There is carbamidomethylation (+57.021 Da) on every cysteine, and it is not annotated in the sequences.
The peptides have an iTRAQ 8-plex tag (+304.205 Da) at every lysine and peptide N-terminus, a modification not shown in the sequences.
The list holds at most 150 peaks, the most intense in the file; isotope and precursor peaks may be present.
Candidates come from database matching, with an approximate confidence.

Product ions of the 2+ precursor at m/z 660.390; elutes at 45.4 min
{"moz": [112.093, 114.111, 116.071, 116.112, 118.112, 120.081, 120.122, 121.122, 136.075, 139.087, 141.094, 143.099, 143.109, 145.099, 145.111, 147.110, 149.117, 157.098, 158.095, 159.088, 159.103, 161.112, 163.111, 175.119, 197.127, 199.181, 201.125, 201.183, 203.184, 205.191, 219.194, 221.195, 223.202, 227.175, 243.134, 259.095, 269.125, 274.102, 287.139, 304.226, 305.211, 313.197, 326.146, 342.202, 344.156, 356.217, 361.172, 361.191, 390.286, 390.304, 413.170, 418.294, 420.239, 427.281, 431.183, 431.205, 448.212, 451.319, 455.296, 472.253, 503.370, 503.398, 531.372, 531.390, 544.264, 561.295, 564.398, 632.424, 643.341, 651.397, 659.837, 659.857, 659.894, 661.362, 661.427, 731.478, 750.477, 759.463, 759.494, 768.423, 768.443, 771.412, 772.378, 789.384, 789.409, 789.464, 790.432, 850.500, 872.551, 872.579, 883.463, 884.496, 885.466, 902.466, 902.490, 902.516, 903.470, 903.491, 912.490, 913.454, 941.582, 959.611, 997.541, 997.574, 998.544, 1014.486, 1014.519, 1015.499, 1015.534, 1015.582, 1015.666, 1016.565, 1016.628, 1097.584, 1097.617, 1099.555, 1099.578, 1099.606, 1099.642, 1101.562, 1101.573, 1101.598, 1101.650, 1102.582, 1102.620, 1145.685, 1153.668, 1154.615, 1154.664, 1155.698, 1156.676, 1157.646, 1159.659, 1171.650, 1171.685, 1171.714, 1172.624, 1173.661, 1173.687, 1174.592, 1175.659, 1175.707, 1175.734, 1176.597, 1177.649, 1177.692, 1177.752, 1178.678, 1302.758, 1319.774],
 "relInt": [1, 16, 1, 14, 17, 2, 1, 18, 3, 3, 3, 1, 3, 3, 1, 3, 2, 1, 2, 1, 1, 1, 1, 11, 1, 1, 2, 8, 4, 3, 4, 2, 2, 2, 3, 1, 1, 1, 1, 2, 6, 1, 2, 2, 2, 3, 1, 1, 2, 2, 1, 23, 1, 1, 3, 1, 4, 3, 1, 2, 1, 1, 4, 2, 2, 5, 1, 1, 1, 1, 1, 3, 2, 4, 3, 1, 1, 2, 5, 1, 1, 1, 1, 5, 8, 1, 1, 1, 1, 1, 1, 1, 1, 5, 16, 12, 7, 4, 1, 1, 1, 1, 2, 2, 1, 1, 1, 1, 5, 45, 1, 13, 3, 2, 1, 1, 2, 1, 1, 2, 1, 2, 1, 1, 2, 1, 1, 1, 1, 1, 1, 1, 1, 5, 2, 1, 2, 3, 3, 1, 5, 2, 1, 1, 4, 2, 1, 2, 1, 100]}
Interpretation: LLEVLSGER
ID confidence: uncertain
Competing matches: LLEVISGER, uncertain
Fragment ions under the best match: 114.111 (reporter ion) | 116.112 (reporter ion) | 118.112 (reporter ion) | 120.122 (reporter ion) | 121.122 (reporter ion) | 158.095 (y1-17) | 175.119 (y1) | 274.102 (internal SGE) | 287.139 (y2-17) | 305.211 (intact tag) | 342.202 (internal LEV) | 344.156 (y3-17) | 390.304 (a1) | 418.294 (b1) | 431.183 (y4-17) | 448.212 (y4) | 531.372 (b2) | 544.264 (y5-17) | 561.295 (y5) | 632.424 (a3) | 643.341 (y6-17) | 651.397 (prec-18^2) | 759.494 (b4) | 771.412 (y7-18) | 772.378 (y7-17) | 789.409 (y7) | 872.579 (b5) | 884.496 (y8-18) | 885.466 (y8-17) | 902.490 (y8) | 903.491 (y8 iso1) | 941.582 (b6-18) | 959.611 (b6) | 1016.628 (b7) | 1145.685 (b8) | 1319.774 (prec)

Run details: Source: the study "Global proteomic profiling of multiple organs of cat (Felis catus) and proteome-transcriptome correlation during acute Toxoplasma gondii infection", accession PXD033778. Sample: Felis catus. The enzyme used for digestion was trypsin. Mass spectrometer: TripleTOF 5600.